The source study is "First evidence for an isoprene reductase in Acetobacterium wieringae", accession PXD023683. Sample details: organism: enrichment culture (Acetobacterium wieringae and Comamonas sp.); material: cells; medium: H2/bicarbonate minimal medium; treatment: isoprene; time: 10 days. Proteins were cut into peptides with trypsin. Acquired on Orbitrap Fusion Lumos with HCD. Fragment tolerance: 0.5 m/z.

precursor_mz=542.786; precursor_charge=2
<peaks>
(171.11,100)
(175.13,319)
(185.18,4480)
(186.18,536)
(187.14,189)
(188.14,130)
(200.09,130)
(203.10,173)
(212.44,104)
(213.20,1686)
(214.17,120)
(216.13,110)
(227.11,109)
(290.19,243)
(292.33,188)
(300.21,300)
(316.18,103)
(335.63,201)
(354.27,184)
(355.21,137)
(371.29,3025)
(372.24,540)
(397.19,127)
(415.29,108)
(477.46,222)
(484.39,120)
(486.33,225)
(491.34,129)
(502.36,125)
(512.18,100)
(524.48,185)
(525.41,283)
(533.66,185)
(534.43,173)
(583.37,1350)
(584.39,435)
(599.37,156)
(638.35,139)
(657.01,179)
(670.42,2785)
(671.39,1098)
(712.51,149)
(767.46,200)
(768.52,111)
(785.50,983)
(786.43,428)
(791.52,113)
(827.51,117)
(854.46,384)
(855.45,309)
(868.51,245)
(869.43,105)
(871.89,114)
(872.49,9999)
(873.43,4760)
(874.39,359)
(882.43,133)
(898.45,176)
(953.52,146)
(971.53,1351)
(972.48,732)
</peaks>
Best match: IVSDSPDPVR, firm, 99%
Modified residues: none; Calculated mass: 1083.5560 Da; Matched intensity: 84%; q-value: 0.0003; Measured neutral mass: 1083.557 Da; Order not fixed by the main ion series: P8-V9
Interpreted peaks:
y(8): 872.49
y(8) M+1: 873.43
a(2): 185.18
y(3): 371.29
y(6): 670.42
b(2): 213.20
y(9): 971.53
y(5): 583.37
y(6) M+1: 671.39
y(7): 785.50
y(9) M+1: 972.48
y(3) M+1: 372.24
y(5) M+1: 584.39
y(7) M+1: 786.43
y(8)-H2O: 854.46
y(1): 175.13
b(3): 300.21
y(4): 486.33
y(9)-H2O^2: 477.46
y(7)-H2O: 767.46
y(7)-H2O M+1: 768.52